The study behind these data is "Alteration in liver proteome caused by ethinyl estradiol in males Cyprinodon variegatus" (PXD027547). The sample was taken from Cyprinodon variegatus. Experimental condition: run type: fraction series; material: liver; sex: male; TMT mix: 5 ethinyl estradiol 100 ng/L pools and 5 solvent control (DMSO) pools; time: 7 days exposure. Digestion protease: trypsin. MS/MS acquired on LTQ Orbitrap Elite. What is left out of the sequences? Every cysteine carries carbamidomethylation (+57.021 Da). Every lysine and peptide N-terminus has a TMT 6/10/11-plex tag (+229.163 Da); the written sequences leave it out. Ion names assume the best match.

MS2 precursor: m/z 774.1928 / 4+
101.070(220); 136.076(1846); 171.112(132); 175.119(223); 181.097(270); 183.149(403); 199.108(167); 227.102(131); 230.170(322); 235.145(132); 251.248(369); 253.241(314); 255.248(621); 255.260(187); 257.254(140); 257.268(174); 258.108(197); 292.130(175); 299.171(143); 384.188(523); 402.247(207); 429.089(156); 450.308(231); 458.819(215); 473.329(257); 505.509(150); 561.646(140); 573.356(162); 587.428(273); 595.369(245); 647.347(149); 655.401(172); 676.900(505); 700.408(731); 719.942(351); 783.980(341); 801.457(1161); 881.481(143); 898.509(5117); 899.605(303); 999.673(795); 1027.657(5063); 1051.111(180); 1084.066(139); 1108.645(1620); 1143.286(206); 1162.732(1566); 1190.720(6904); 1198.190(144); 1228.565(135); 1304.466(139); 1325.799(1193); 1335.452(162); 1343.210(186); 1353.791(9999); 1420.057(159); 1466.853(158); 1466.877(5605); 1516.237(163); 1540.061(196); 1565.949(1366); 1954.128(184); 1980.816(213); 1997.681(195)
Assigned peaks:
y1	175.119
y3	402.247
y6	700.408
y7	801.457
y8	898.509
y10	1108.645
b1	587.428
b4	899.605
b4++	450.308
b5	1027.657
b6	1190.720
b7	1353.791
b8	1466.877
b9	1565.949
y8-NH3	881.481
a5	999.673
a6	1162.732
a7	1325.799
internal-PT-CO	171.112
internal-PT-H2O	181.097
internal-PT	199.108
internal-EP	227.102
internal-QE	258.108
internal-QY	292.130
internal-GQL	299.171
internal-PTGQ	384.188
imm(Q)	101.070
imm(Y)	136.076
intact tag	230.170
Shortlist:
1) KLAQQYYLVYQEPIPTGQLVQR 0.99
Molecular formula: C138[13C]8H231N33[15N]2O38
Precursor mass error: -0.2 ppm
Bond coverage: 13 of 21
Measured neutral mass: 3092.742 Da
Order taken from the database: L2-Q4, Y10-E12, P13-I14, G17-L19, V20-Q21